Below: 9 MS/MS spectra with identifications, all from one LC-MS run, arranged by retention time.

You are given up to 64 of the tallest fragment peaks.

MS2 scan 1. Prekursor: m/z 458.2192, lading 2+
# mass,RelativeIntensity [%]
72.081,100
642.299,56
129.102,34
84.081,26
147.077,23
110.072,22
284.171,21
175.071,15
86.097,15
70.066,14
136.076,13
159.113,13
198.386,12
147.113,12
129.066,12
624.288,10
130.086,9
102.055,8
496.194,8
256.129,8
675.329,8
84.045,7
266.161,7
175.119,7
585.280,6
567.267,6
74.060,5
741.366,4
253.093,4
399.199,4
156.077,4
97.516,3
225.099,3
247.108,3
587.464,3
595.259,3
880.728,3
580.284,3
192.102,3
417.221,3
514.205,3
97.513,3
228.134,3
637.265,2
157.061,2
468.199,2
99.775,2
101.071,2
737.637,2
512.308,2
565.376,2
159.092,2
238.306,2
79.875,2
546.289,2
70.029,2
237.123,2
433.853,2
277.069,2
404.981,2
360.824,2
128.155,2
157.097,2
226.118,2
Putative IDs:
  SSVGWDHK 99%
Elemental formula: C40H58N12O13
Annotated peaks:
72.081 imm V
84.081 imm K-NH3
110.072 imm H
129.102 y1-H2O
130.086 y1-NH3
147.077 a2
147.113 y1
157.061 b2-H2O
157.097 int VG
159.092 imm W
175.071 b2
225.099 int DH-CO
253.093 int DH
256.129 b3-H2O
266.161 y2-H2O
284.171 y2
399.199 y3
496.194 int GWDH
567.267 y4-H2O
585.280 y4
624.288 y5-H2O
642.299 y5
741.366 y6

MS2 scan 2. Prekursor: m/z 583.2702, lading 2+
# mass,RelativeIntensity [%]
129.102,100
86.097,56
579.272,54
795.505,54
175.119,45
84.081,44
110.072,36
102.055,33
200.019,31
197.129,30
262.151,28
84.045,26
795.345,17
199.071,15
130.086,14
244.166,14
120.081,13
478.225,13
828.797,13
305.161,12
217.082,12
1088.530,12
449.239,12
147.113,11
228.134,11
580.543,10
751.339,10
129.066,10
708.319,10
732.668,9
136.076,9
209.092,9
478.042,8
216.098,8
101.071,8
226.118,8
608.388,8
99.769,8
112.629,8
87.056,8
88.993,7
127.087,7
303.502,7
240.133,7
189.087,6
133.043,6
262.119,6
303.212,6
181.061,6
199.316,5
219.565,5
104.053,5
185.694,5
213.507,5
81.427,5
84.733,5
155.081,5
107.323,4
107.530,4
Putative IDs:
  QIESETTDSR 99%
Elemental formula: C45H76N14O22
Annotated peaks:
84.045 imm E-H2O
86.097 imm L/I
101.071 a1
102.055 imm E
175.119 y1
262.151 y2
478.225 y4
579.272 y5
708.319 y6
795.345 y7

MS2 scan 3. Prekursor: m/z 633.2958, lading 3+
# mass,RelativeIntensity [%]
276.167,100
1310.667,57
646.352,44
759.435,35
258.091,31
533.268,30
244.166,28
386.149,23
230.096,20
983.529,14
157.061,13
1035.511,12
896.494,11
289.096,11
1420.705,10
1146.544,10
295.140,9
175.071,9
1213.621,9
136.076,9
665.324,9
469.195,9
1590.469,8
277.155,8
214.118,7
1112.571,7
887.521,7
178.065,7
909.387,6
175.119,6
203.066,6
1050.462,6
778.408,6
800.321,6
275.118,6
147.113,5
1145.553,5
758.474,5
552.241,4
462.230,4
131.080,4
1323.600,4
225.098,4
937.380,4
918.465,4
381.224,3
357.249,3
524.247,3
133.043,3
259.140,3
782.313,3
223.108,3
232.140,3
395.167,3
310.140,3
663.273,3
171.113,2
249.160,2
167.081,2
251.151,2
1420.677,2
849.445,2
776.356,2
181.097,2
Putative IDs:
  SDPC[Carbamidomethyl]QPTESHLIAADTR 99%
Elemental formula: C77H124N24O30S
Annotated peaks:
133.043 imm C(cam)
175.071 a2
175.119 y1
203.066 b2
223.108 y4-NH3^2+
225.098 int SH
230.096 int PC[Carbamidomethyl]-CO
251.151 int HL
258.091 int PC[Carbamidomethyl]
259.140 y2-NH3
276.167 y2
289.096 int C[Carbamidomethyl]Q
386.149 int PC[Carbamidomethyl]Q
462.230 y4
533.268 y5
552.241 int PTESH
646.352 y6
665.324 int PTESHL
759.435 y7
896.494 y8
983.529 y9
1112.571 y10
1213.621 y11
1310.667 y12
1420.705 y13-H2O

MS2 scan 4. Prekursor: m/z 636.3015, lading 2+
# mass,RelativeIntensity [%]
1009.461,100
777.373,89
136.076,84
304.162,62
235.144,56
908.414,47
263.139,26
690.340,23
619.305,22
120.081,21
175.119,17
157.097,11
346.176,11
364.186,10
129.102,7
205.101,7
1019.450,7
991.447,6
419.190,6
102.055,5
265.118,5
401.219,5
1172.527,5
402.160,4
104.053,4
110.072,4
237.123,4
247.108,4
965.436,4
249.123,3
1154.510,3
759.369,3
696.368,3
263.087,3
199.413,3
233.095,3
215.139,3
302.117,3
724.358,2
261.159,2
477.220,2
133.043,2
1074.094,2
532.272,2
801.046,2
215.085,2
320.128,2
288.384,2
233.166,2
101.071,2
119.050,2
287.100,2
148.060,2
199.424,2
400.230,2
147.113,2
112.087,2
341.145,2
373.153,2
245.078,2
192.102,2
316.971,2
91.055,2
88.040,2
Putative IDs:
  VYTMSASIDER 99%
Elemental formula: C53H86N14O20S
Annotated peaks:
88.040 imm D
102.055 imm E
104.053 imm M
112.087 imm R-NH3
136.076 imm Y
175.119 y1
205.101 int TM-CO
215.085 int TM-H2O
233.095 int TM
235.144 a2
237.123 int YT-CO
245.078 int DE
247.108 int YT-H2O
263.139 b2
265.118 int YT
302.117 int TMS-H2O
304.162 y2
320.128 int TMS
346.176 b3-H2O
364.186 b3
402.160 y3-NH3
419.190 y3
477.220 b4-H2O
532.272 y4
619.305 y5
690.340 y6
759.369 y7-H2O
777.373 y7
908.414 y8
991.447 y9-H2O
1009.461 y9
1154.510 y10-H2O
1172.527 y10

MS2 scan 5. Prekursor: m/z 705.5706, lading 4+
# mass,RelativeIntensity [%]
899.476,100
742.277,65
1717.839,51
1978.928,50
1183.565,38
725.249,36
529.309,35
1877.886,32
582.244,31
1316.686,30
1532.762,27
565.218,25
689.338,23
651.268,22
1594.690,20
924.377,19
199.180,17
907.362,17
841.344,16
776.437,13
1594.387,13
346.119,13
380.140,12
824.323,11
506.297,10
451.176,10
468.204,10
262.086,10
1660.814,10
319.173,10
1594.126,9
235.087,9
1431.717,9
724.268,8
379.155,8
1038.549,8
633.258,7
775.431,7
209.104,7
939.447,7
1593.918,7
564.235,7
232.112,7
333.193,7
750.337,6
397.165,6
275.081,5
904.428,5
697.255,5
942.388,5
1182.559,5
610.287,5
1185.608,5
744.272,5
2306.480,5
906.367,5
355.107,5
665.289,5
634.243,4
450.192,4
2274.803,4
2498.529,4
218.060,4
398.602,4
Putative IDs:
  QMHANC[Carbamidomethyl]VTC[Carbamidomethyl]GQTDNFRPIC[Carbamidomethyl]PIGSR 99%
Elemental formula: C114H183N39O37S4
Annotated peaks:
209.104 int HA
218.060 int C[Carbamidomethyl]G
232.112 a2
262.086 int TC[Carbamidomethyl]
275.081 int NC[Carbamidomethyl]
319.173 y3
346.119 int ANC[Carbamidomethyl]
379.155 b3-H2O
380.140 b3-NH3
397.165 b3
450.192 b4-H2O
451.176 b4-NH3
468.204 b4
529.309 y5
564.235 b5-H2O
565.218 b5-NH3
582.244 b5
689.338 y6
724.268 b6-H2O
725.249 b6-NH3
742.277 b6
824.323 b7-NH3
841.344 b7
899.476 y8
924.377 b8-H2O
939.447 y16^2+
942.388 b8
1038.549 y9-NH3
1185.608 y10-NH3
1316.686 y11
1431.717 y12
1532.762 y13
1660.814 y14
1717.839 y15
1877.886 y16
1978.928 y17

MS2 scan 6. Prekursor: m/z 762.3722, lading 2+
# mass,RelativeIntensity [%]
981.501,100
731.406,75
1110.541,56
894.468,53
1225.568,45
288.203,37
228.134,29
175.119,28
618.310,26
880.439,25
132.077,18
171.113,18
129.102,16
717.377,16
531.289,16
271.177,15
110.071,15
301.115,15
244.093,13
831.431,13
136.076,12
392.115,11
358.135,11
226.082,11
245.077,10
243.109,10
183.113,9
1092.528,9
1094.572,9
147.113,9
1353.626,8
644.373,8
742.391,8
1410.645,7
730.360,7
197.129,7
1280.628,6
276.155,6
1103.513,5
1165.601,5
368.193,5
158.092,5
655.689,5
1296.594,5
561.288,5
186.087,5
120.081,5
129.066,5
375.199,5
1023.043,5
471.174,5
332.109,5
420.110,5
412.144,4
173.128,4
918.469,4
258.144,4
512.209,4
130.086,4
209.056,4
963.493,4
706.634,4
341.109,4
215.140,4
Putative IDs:
  LGGADESYSINEIR 99%
Elemental formula: C64H102N18O25
Annotated peaks:
129.066 int GA
136.076 imm Y
158.092 y1-NH3
171.113 b2
175.119 y1
186.087 int GGA
226.082 int NE-H2O
228.134 b3
244.093 int NE
245.077 int DE
271.177 y2-NH3
288.203 y2
301.115 int GGAD
332.109 int DES
531.289 y4
644.373 y5
731.406 y6
894.468 y7
963.493 y8-H2O
981.501 y8
1092.528 y9-H2O
1110.541 y9
1225.568 y10
1353.626 y12
1410.645 y13

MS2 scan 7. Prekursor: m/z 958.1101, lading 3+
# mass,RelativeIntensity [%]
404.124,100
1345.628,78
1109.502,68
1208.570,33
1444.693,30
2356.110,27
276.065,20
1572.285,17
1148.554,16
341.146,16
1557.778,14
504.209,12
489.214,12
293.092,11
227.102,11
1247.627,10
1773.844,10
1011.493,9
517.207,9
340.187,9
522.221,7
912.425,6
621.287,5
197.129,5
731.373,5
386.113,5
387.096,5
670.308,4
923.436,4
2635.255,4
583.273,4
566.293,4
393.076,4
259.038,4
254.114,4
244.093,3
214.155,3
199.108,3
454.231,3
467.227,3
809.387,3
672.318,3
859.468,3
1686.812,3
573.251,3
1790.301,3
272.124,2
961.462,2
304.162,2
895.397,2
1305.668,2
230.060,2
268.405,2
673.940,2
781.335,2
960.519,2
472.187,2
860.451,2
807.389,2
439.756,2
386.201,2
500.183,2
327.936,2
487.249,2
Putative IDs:
  C[Carbamidomethyl]DQIPEINESELVHVGENGWVYER 99%
Elemental formula: C124H186N34O43S
Annotated peaks:
199.108 int PE-CO
227.102 int PE
244.093 int DQ
276.065 b2
304.162 y2
340.187 int IPE
386.113 b3-H2O
387.096 b3-NH3
404.124 b3
454.231 int DQIP
467.227 y3
489.214 a4
500.183 b4-NH3
517.207 b4
566.293 y4
583.273 int PEINE
670.308 int PEINES
809.387 y6
923.436 y7
1109.502 y9
1208.570 y10
1345.628 y11
1444.693 y12
1557.778 y13
1686.812 y14
1773.844 y15
2356.110 y20

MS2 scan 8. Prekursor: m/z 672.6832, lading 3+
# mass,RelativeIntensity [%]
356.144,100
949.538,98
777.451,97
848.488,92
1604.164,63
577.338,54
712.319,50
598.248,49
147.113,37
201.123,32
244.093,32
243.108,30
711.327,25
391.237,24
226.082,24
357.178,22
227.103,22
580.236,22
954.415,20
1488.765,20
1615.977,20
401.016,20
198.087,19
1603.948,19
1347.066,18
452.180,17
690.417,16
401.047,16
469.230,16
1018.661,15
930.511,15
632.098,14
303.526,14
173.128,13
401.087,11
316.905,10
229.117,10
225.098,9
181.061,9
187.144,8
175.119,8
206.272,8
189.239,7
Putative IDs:
  QNPEEIQDLTASISVMLK 99%
Elemental formula: C86H146N22O31S
Annotated peaks:
147.113 y1
173.128 int SI-CO
201.123 int SI
225.098 b2-H2O
226.082 b2-NH3
227.103 int PE
229.117 int DL
243.108 b2
244.093 int QD
356.144 int PEE
357.178 int IQD
391.237 y3
452.180 b4-NH3
469.230 int PEEI
577.338 y5
580.236 b5-H2O
598.248 b5
690.417 y6
711.327 b6
712.319 int PEEIQD
777.451 y7
848.488 y8
949.538 y9
954.415 b8

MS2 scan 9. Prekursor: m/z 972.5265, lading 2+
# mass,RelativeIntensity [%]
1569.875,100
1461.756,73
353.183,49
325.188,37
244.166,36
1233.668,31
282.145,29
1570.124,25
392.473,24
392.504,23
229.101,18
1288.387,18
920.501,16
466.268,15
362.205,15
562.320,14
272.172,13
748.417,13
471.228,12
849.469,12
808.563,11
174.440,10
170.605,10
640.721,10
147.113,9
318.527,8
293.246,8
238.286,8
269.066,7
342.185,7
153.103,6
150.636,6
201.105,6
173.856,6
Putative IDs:
  QLGALPMLEAATSVSLSQK 90%
Elemental formula: C84H146N22O28S
Annotated peaks:
147.113 y1
201.105 int PM-CO
229.101 int PM
282.145 b3-NH3
342.185 int LPM
353.183 b4-NH3
362.205 y3
466.268 b5-NH3
471.228 int PMLE
562.320 y5
748.417 y7
849.469 y8
920.501 y9
1233.668 y12
1461.756 y14

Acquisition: Sample from Schistosoma mansoni. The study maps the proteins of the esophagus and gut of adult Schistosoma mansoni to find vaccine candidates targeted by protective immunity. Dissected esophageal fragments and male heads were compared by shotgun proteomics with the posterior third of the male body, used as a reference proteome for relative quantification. Conditions of this sample: material: esophageal fragment; time: adult, 45 days after mouse infection. Cleavage enzyme: trypsin.